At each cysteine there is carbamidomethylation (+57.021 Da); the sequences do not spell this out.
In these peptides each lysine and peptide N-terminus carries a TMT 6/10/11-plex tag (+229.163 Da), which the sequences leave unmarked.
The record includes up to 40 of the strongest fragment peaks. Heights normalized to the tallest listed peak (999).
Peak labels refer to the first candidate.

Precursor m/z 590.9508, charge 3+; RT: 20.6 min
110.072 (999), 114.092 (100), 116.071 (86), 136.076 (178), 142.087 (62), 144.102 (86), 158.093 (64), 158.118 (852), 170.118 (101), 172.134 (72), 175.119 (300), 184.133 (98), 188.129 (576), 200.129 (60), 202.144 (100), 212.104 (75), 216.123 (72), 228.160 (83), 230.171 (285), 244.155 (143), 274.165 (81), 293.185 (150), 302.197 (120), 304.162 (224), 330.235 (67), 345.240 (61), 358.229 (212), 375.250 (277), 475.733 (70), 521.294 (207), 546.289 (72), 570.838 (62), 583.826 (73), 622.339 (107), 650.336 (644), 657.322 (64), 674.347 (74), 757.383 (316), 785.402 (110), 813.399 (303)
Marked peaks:
* 175.12 = y1+ +R
* 304.16 = y2+ +E
* 546.29 = y4+ +LE
* 674.35 = y5+ +Q
* 358.23 = b1+ +Q
* 521.29 = b2+ +Y
* 650.34 = b3+ +E
* 813.40 = b4+ +Y
* 475.73 = b5++ +H
* 158.09 = y1-NH3+
* 657.32 = y5-NH3+
* 757.38 = y6-CH4SO+
* 330.24 = a1+
* 622.34 = a3+
* 785.40 = a4+
* 110.07 = Imm-H
* 136.08 = Imm-Y
* 230.17 = whole tag
Peptide: QYEYHM(ox)QLEER
Reliability: high, 99%
Modifications: oxidation on M6
Molecular formula: C74[13C]4H116N19[15N]O25S
Intensity explained: 56%
Bond coverage: 9 of 10
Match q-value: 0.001
Protein match: Mitotic spindle assembly checkpoint protein MAD1 (Mad1l1, Q9WTX8)
Organism: Mus musculus
Order taken from the database: L8-E9

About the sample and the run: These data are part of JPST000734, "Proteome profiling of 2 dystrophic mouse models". Biological source: Mus musculus. Sample details: strain: C57BL/6 background; material: tibialis anterior muscle; health: mixed: healthy and Duchenne muscular dystrophy models; time: 80 weeks of age; multiplexed genotypes: wild type, mdx, mdx52 (3 mice each); fraction: IEF fraction 67. Enzymatic digestion was performed using trypsin. Mass spectrometer Q Exactive, fragmentation HCD.